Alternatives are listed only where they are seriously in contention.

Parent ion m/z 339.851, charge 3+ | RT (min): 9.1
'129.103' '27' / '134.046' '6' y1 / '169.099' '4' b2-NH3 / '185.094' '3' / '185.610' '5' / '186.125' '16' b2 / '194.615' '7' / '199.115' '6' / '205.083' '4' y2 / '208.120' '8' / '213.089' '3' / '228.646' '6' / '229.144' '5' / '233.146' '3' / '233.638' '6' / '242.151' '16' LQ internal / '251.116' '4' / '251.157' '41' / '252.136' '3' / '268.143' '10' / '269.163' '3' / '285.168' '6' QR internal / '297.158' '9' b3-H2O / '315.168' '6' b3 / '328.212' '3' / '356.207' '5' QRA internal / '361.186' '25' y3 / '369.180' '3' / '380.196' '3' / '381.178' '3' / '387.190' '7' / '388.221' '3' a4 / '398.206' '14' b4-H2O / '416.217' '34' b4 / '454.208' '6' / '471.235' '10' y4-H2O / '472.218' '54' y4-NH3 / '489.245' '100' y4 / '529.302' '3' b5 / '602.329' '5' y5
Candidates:
1. GKETLQRAD | 99%
Molecular formula: C41H72N14O16
Calculated monoisotopic mass: 1016.5251 Da
Matched intensity: 66%
Precursor neutral mass: 1016.531 Da
Stretches of unproven order: G1-K2

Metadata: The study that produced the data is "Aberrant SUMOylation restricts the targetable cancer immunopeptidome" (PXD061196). Species sampled: Homo sapiens. Conditions of this sample: strain: Karpas-1106P; material: cells (cell line); health: primary mediastinal large B-cell lymphoma; extract: HLA class-I bound peptides (W6/32 immunopurification). Keep in mind that nobody digested this sample with a protease before measuring it. Spectra from Q Exactive, fragmentation method HCD.